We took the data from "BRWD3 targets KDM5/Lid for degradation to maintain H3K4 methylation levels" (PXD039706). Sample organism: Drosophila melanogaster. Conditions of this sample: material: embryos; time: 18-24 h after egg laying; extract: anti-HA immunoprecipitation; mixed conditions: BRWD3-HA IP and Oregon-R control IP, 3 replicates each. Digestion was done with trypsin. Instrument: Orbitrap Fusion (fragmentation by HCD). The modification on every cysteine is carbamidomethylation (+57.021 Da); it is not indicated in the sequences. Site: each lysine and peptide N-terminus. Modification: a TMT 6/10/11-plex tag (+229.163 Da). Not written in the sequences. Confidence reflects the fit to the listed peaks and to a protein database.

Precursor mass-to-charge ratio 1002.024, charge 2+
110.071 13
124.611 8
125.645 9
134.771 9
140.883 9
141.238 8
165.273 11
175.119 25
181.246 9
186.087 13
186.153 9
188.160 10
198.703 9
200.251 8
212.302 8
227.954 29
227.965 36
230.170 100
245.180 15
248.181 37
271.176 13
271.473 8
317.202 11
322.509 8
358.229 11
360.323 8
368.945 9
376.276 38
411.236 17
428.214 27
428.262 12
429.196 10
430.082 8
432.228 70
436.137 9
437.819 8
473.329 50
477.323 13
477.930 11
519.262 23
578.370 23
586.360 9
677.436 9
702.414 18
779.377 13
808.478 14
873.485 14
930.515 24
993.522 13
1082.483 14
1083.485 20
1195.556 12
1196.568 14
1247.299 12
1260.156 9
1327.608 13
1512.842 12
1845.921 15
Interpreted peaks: 376.276 y1 +K, 477.323 y2 +T, 578.370 y3 +T, 677.436 y4 +V, 808.478 y5 +M, 317.202 b1 +S, 432.228 b2 +D, 519.262 b3 +S, 779.377 b5 +PY, 1082.483 b8 +SSE, 1195.556 b9 +I, 230.170 cleaved tag, 1196.568 b9 isotope
Possible sequences:
1. SDSPYSSEIMVTTK - 99%
Modified residues: only the fixed ones
Chemical formula: C81[13C]8H145N17[15N]2O30S
Monoisotopic mass: 2002.0335 Da
Explained intensity: 35%
Measured neutral mass: 2002.033 Da
Order taken from the database: P4-Y5, S6-E8